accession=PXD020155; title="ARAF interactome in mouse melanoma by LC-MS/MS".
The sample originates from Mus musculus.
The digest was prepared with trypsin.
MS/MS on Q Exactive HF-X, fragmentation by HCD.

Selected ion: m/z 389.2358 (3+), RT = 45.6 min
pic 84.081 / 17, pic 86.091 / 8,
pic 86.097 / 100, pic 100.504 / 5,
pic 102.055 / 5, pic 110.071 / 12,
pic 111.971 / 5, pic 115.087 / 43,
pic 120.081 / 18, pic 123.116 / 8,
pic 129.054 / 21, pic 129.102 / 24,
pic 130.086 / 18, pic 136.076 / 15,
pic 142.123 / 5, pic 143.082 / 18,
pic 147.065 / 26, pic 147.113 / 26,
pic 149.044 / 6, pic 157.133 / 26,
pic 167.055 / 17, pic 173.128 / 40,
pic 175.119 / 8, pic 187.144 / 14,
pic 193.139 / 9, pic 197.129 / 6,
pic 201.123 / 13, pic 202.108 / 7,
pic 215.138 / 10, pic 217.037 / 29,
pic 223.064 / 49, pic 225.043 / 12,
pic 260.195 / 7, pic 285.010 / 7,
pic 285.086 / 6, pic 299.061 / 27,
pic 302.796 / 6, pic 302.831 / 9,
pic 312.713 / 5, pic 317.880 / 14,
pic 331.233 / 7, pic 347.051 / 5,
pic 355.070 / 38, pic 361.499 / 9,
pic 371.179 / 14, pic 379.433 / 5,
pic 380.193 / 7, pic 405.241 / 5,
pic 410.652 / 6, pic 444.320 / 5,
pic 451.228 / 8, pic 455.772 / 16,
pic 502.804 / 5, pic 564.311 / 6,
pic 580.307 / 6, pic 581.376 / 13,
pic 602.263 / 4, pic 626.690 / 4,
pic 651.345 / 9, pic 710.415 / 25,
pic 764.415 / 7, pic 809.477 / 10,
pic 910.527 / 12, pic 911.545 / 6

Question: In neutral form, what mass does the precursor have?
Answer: M = (m/z − 1.00728) × 3 = 1164.686 Da.

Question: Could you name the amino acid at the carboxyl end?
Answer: Lysine, symbol K.

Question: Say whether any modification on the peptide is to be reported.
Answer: No.

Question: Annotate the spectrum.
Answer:
- y_1, 147.113
- y_2, 260.195
- y_3, 331.233
- y_4, 444.320
- y_5, 581.376
- y_6, 710.415
- y_7, 809.477
- y_7^2+, 405.241
- y_8, 910.527
- y_8^2+, 455.772
- b_2, 143.082
- y_1-H2O, 129.102
- y_1-NH3, 130.086
- a_2, 115.087
- int EHL, 380.193
- int EHLA, 451.228
- imm. K-NH3, 84.081
- imm. L/I, 86.097
- imm. E, 102.055
- imm. H, 110.071

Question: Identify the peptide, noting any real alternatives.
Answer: AAITVEHLAIK, firm

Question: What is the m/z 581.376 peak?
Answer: The signal at m/z 581.376 corresponds to y_5, namely the last 5 residues (HLAIK), charge 1+.